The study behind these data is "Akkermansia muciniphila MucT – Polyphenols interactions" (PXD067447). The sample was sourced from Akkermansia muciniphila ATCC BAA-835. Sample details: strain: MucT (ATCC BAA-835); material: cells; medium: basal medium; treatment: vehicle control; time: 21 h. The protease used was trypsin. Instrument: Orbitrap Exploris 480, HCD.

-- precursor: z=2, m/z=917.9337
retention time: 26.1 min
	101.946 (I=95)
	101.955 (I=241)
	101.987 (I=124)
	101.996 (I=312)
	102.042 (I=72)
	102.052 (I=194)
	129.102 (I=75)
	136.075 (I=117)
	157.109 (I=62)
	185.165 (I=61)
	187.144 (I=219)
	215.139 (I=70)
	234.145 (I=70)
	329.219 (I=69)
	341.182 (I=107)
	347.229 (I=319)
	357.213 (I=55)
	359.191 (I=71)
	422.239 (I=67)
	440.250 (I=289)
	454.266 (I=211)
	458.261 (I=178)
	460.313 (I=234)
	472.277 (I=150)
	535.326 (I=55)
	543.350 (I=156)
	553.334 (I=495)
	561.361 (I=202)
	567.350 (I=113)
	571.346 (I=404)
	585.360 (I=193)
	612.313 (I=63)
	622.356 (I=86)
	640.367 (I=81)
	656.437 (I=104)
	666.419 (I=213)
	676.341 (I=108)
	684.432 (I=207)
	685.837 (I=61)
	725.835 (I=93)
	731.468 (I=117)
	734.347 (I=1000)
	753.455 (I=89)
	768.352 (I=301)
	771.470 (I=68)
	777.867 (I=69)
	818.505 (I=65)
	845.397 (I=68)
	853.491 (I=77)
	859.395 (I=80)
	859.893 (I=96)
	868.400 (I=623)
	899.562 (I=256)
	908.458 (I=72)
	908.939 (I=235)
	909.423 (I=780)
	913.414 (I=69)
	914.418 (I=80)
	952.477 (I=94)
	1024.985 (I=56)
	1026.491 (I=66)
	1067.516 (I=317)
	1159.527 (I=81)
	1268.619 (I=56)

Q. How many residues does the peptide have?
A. 14 residues in total.

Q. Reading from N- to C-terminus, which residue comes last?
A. That is valine (V).

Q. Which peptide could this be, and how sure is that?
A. RYVQEYLDREDSYV (confidence 0.99)

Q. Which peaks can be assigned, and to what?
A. [(136.075, "immonium Y"), (612.313, "b9++"), (676.341, "b5+"), (725.835, "b11-NH3++"), (734.347, "b11++"), (768.352, "y6+"), (777.867, "b12++"), (859.395, "b13++"), (859.893, "b13++ 13C"), (909.423, "p-NH3++"), (1067.516, "b8+"), (1159.527, "y9+")]

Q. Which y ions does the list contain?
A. y6 and y9.

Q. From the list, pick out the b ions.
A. b5, b8, b9, b11, b12 and b13.

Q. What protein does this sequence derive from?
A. ADP-L-glycero-D-manno-heptose-6-epimerase (hldD, B2UQ57), residues 315 to 328.

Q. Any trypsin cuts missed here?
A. 2, namely after R1 and R9.